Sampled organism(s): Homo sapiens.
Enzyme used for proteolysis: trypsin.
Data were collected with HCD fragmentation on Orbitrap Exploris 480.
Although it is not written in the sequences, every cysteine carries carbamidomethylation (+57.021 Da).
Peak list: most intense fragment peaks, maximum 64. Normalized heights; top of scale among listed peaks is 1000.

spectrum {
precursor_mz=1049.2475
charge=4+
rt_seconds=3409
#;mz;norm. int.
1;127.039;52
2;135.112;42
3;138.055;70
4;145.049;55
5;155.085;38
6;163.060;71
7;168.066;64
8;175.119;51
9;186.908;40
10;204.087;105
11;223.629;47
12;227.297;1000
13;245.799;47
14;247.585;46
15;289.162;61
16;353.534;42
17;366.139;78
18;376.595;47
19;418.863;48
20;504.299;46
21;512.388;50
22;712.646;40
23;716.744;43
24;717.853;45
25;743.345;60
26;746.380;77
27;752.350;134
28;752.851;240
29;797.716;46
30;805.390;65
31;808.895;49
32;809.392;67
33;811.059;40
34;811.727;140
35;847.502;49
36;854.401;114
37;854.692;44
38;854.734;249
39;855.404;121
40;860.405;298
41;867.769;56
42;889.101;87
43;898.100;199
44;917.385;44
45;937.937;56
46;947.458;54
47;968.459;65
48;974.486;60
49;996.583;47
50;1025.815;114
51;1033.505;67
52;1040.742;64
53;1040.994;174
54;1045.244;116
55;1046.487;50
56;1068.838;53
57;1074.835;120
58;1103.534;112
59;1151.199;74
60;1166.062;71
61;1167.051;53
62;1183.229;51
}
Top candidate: EQGLRDIASTPHELYRNDYATM(+15.99)LPDSTEIDQDTINR
Reliability: highly likely
Mods: oxidation on M22; Theoretical neutral mass: 4192.9607 Da; Mass error: +0.0 ppm; Share of listed intensity explained: 18%; Cleavages seen: 10 of 35; Protein: Collagen alpha-2(VI) chain (COL6A2, P12110); Organism: Homo sapiens; Precursor neutral mass: 4192.961 Da; Order not fixed by the main ion series: E1-E13, L14-Y19, A20-T21, P24-T27, I29-D30, Q31-I34
Assigned peaks:
175.119  y1
289.162  y2
717.853  b13++
743.345  y13-H2O++
746.380  y6
752.350  y13++
752.851  y13++ isotope
808.895  y14++
809.392  y14++ isotope
811.059  b21+++
968.459  y17++
974.486  y8
1103.534  y9